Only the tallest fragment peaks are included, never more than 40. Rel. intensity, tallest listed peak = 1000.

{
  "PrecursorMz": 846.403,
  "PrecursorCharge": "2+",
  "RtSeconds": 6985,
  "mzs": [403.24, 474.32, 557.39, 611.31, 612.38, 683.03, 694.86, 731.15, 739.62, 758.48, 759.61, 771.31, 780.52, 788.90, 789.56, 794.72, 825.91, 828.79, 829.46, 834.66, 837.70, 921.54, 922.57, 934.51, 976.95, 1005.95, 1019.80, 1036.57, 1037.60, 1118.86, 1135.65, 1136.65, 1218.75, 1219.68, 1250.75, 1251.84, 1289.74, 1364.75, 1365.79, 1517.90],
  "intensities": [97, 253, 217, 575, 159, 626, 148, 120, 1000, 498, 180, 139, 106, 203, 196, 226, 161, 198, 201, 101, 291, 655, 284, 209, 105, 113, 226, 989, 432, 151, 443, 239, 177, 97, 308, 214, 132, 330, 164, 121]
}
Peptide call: DVINDVDYFHALDR
Estimated probability: 0.99
Mods: none
Molecular formula: C75H110N20O25
Theoretical neutral mass: 1690.7951 Da
Bonds covered: 12 of 13
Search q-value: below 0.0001
Protein match: Pyridoxal phosphate homeostasis protein (NWMN_1098, A0A0H3K8A7)
Taxon: Staphylococcus aureus
Observed mass: 1690.791 Da
Residues the ladder does not order: L12-D13
Explained peaks: 403.24 -> y3, 474.32 -> y4, 557.39 -> b5, 611.31 -> y5, 612.38 -> y5 13C, 683.03 -> y11^2, 739.62 -> y12^2, 758.48 -> y6, 759.61 -> y6 13C, 771.31 -> b7, 788.90 -> y13^2, 837.70 -> precursor-H2O^2, 921.54 -> y7, 922.57 -> y7 13C, 934.51 -> b8, 1036.57 -> y8, 1037.60 -> y8 13C, 1135.65 -> y9, 1136.65 -> y9 13C, 1218.75 -> b10, 1219.68 -> b10 13C, 1250.75 -> y10, 1251.84 -> y10 13C, 1289.74 -> b11, 1364.75 -> y11, 1365.79 -> y11 13C, 1517.90 -> b13

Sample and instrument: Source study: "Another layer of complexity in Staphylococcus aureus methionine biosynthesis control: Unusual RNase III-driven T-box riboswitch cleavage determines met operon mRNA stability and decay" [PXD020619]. Source organism: Staphylococcus aureus subsp. aureus str. Newman. The digest was prepared with trypsin. The spectra were recorded with CID fragmentation. Fragment m/z values are accurate only to about 0.5.